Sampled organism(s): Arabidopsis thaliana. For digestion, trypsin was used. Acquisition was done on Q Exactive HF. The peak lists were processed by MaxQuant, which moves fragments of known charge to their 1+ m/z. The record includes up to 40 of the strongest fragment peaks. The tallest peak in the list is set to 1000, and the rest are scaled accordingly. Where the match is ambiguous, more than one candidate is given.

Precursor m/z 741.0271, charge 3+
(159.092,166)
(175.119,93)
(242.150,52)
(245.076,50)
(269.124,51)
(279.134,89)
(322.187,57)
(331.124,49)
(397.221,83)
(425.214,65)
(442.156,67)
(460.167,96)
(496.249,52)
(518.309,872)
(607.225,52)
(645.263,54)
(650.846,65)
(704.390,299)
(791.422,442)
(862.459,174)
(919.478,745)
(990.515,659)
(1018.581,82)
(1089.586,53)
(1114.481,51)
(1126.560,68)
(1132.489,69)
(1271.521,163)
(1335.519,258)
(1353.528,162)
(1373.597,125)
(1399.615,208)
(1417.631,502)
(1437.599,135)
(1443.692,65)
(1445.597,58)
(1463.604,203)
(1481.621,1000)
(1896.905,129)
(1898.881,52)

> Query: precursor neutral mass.
2220.059 Da [(m/z − 1.00728) × 3].

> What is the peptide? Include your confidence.
- GSADEFSIGGPGGVAGASWPVFR [99%]

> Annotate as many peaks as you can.
- 159.092: imm(W)
- 175.119: y(1)
- 245.076: internal DE
- 269.124: internal GGPG
- 322.187: y(2)
- 331.124: b(4)
- 442.156: b(5)-H2O
- 460.167: b(5)
- 518.309: y(4)
- 650.846: y(13)++
- 704.390: y(5)
- 791.422: y(6)
- 862.459: y(7)
- 919.478: y(8)
- 990.515: y(9)
- 1089.586: y(10)
- 1114.481: b(13)-H2O
- 1132.489: b(13)

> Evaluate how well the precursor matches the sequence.
By calculation the m/z is 741.0273, which means an error of -0.2 ppm.